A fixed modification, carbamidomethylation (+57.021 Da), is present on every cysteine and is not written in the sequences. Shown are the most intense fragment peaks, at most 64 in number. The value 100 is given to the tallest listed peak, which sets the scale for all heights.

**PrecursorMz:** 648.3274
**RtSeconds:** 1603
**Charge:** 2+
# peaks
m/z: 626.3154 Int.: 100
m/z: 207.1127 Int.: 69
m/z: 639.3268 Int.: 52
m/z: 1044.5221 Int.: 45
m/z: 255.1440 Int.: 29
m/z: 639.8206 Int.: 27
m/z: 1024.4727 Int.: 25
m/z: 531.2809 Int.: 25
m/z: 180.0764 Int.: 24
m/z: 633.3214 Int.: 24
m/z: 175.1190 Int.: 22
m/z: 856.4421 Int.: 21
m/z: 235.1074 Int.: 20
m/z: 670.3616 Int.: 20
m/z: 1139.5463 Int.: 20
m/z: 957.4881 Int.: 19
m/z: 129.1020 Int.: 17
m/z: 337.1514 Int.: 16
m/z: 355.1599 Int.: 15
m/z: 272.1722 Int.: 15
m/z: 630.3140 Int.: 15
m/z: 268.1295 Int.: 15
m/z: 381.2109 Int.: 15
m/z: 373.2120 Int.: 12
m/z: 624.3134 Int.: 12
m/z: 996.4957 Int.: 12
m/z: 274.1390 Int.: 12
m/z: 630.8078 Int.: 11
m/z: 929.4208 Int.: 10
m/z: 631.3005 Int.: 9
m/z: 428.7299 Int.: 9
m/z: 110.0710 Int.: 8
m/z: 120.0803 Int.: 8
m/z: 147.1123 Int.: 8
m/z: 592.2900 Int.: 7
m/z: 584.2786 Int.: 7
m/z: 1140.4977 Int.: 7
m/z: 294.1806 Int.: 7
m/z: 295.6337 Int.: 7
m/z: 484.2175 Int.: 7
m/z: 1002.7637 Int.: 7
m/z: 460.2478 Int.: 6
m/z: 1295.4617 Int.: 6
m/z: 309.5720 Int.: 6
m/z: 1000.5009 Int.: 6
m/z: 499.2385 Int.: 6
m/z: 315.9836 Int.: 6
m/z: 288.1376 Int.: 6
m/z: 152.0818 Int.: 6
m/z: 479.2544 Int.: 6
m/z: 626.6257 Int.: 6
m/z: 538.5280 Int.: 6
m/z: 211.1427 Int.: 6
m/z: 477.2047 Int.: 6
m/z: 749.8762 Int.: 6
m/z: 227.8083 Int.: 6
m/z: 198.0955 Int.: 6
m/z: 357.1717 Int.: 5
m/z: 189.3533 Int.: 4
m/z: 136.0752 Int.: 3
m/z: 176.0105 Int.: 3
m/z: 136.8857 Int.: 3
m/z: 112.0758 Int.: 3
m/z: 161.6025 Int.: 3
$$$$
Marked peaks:
m/z 120.08: imm(F)
m/z 175.12: y1
m/z 207.11: a2
m/z 235.11: b2
m/z 255.14: y2-NH3
m/z 272.17: y2
m/z 357.17: ASTP internal
m/z 373.21: y3
m/z 428.73: y7-NH3(2+)
m/z 460.25: y4
m/z 479.25: y8-NH3(2+)
m/z 531.28: y5
m/z 639.33: precursor-H2O(2+)
m/z 639.82: precursor-NH3(2+)
m/z 670.36: y6-NH3
m/z 856.44: y7-NH3
m/z 957.49: y8-NH3
m/z 1024.47: b9
m/z 1044.52: y9-NH3
Assignment: SFSTWRASTPR [0.99]
Modified residues: none; Calculated mass: 1294.6418 Da; Share of listed intensity explained: 47%; Backbone bonds with an ion: 6 of 10; Order not shown by the fragments: S1-F2, S3-R6

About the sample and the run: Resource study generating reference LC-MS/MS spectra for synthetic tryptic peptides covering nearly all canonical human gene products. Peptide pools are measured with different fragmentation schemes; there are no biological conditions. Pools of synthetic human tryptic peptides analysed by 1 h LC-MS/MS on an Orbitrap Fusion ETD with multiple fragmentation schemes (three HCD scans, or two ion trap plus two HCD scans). Frag. method: HCD. The sample consists of synthetic peptides.